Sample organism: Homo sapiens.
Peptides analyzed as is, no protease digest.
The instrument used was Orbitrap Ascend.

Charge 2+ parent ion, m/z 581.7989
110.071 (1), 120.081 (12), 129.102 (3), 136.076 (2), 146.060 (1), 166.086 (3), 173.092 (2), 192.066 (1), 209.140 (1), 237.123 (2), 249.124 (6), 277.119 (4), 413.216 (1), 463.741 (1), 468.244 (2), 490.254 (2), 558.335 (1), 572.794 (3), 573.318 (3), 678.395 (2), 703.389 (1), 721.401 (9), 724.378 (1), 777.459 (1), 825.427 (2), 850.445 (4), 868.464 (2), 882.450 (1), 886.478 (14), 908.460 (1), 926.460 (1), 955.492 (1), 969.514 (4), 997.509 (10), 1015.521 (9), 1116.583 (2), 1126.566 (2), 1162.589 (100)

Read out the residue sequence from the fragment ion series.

From precursor m/z 581.7989 and charge 2+, the neutral mass comes to 1161.583 Da.

The y ions, taken from the C-terminus, build up from water plus a proton (19.018):
y1 166.086: +147.068 = F
y2 237.123: +71.037 = A
y(n) 886.478: +649.355 = an unresolved gap
y(n) 1015.521: +129.043 = E
Going from the last y ion to the whole peptide (MH+): 147.07 = F

The b-ion series, read from the N-terminus, with a start of 1.007 (one proton):
b2 277.119: +276.112 = a gap consistent with E + F
b(n) 724.378: +447.259 = an unresolved gap
b(n) 825.427: +101.049 = T
b(n) 997.509: +172.082 = a gap consistent with A + T
What remains between the final b ion and the whole peptide (MH+, less water)? 147.07 = F

b 825.427 plus y 237.123 differs from the neutral mass plus two protons by 101.05 = T

Reading, N- to C-terminus: FE[447.259]TTAF (unresolved stretches are given as masses).

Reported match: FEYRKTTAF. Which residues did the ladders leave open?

447.259 = YRK (calculated 447.259)
Calculated mass 1161.582 Da; observed 1161.583 Da.

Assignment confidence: near certain
Peak annotations:
- y1, 166.09
- y2, 237.12
- y7, 886.48
- y8, 1015.52
- b2, 277.12
- b5, 724.38
- b6, 825.43
- b6^2, 413.22
- b7^2, 463.74
- b8, 997.51
- y7-H2O, 868.46
- b7-H2O, 908.46
- b8-H2O^2, 490.25
- a2, 249.12
- a8, 969.51
- prec-H2O^2, 572.79
- prec, 1162.59
- F immonium, 120.08
- Y immonium, 136.08